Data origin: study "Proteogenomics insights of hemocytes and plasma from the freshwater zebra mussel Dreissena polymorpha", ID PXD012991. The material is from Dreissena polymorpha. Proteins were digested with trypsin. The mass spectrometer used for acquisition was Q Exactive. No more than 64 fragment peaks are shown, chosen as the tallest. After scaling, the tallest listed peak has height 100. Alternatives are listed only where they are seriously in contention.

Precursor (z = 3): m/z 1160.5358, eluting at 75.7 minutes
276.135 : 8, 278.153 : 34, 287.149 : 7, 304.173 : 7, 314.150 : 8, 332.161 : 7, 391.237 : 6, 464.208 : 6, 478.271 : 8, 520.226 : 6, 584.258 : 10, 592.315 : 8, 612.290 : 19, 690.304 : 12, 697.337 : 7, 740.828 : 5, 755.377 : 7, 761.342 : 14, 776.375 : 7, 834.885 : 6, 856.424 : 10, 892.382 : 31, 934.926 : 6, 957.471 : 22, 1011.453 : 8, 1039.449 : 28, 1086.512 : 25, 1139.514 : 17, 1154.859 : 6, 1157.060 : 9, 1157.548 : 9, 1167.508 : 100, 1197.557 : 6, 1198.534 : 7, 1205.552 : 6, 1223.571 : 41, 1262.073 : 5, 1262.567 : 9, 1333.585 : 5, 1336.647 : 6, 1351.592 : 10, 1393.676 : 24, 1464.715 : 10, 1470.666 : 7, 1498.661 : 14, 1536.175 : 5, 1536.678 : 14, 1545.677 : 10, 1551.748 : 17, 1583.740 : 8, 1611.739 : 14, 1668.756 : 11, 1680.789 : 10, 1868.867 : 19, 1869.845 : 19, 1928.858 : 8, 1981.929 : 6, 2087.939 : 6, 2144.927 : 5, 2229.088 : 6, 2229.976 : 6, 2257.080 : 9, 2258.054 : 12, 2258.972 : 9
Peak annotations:
278.153,y2
391.237,y3
478.271,y4
592.315,y5
755.377,y6
856.424,y7
957.471,y8
1086.512,y9
1223.571,y10
612.290,y10++
1336.647,y11
1393.676,y12
697.337,y12++
1464.715,y13
1551.748,y14
776.375,y14++
1680.789,y15
1868.867,y17
934.926,y17++
1981.929,y18
1157.060,y21++
304.173,b2
464.208,b3
690.304,b5
761.342,b6
892.382,b7
1039.449,b8
520.226,b8++
1167.508,b9
584.258,b9++
1351.592,b11
1498.661,b12
1611.739,b13
1668.756,b14
834.885,b14++
1928.858,b16
1197.557,b21++
1262.073,b22++
1205.552,y10-H2O
287.149,b2-NH3
1333.585,b11-H2O
740.828,b12-H2O++
1536.175,b27-H2O++
1536.678,b27-NH3++
1011.453,a8
1139.514,a9
1470.666,a12
1583.740,a13
1154.859,prec-NH3+++
276.135,int. FQ
314.150,int. PSF-H2O
332.161,int. PSF
1262.567,b22++ 13C
Sequence: FRC[+57.0215]PEAMFQPSFLGMESAGIHETTYNSIMK
Confidence in the match: 0.99
PTMs: carbamidomethylation on C3
Molecular formula: C153H231N39O46S4
Calculated monoisotopic mass: 3478.5818 Da
Backbone bonds with an ion: 25 of 29
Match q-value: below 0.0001
Measured neutral mass: 3478.586 Da
Residues whose order the peaks leave open: F1-R2, P4-E5, P10-S11, M29-K30